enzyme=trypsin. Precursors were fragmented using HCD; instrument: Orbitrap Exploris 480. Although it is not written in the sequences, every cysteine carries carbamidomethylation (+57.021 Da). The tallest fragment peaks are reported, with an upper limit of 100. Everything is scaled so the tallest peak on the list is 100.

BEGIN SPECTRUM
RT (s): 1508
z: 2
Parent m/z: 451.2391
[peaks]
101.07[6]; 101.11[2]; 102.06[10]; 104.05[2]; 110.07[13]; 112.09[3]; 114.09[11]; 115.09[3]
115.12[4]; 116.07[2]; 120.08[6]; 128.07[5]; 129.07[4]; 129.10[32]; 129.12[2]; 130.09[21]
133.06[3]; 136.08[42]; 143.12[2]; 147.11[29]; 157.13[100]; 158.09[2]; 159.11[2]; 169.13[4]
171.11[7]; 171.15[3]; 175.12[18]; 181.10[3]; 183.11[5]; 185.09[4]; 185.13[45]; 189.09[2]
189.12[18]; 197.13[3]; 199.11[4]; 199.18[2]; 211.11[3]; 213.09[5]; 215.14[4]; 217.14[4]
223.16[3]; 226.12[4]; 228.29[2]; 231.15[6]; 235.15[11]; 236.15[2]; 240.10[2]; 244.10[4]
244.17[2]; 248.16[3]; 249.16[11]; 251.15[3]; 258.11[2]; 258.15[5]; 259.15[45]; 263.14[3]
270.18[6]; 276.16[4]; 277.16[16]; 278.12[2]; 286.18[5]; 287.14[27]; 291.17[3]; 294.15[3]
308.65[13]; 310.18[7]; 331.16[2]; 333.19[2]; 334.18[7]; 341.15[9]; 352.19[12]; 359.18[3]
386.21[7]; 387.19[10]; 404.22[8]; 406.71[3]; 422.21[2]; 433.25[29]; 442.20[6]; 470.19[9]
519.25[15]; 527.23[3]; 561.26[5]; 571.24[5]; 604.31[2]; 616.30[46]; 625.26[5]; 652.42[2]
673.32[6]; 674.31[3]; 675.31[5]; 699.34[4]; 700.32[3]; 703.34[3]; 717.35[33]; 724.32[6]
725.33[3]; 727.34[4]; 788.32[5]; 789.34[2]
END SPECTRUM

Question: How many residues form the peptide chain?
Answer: The peptide has 8 residues.

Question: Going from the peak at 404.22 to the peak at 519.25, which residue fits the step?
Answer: The step is 115.03; aspartate (D) has residue mass 115.03 and matches it.

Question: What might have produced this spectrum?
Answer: AITPDQEK, probability 0.99

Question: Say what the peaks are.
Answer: 157.13 (a2+), 616.30 (y5+), 185.13 (b2+), 717.35 (y6+), 129.10 (y1-H2O+), 147.11 (y1+), 130.09 (y1-NH3+), 519.25 (y4+), 308.65 (y5++), 387.19 (y3-NH3+), 102.06 (E immonium), 341.15 (internal PDQ), 470.19 (internal PDQE), 404.22 (y3+), 386.21 (y3-H2O+), 442.20 (internal TPDQ), 101.07 (Q immonium), 258.15 (y2-H2O+), 286.18 (b3+), 276.16 (y2+), 699.34 (y6-H2O+), 359.18 (y6++), 406.71 (y7-H2O++), 700.32 (y6-NH3+), 101.11 (K immonium)

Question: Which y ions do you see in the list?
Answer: y1, y2, y3, y4, y5 and y6.